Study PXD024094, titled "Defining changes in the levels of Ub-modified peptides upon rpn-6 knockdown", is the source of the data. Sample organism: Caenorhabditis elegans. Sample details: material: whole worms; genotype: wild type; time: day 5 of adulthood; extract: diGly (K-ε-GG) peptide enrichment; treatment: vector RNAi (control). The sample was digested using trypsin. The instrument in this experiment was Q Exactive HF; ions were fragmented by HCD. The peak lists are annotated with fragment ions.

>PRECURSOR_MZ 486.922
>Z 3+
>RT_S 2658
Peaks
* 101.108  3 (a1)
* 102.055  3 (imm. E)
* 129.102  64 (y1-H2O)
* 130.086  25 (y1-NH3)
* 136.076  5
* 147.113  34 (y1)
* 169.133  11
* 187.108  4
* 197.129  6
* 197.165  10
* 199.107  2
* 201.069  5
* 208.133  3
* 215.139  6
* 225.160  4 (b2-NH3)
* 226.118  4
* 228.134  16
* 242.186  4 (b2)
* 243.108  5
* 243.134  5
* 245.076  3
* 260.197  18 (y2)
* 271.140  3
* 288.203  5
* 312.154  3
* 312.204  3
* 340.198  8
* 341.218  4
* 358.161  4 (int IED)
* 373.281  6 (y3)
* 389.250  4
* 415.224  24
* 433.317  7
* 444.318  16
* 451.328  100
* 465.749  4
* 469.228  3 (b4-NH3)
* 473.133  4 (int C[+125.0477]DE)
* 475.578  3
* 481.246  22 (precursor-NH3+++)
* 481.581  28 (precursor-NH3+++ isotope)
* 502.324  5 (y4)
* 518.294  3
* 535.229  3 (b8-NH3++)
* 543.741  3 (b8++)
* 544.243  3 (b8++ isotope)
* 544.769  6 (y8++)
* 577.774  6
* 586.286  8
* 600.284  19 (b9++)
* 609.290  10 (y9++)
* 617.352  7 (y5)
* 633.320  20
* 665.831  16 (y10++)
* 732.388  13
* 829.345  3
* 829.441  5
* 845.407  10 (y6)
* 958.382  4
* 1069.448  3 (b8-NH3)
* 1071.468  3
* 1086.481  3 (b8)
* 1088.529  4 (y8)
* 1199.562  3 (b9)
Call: KIEDKC[+125.0477]DEILK (99%)
Modifications: N-ethylmaleimide on C6
Calculated monoisotopic mass: 1457.7436 Da
Matched intensity: 49%
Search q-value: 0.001
Source protein: Heat shock protein hsp-1 (hsp-1, P09446)
Taxon: Caenorhabditis elegans
Neutral mass: 1457.744 Da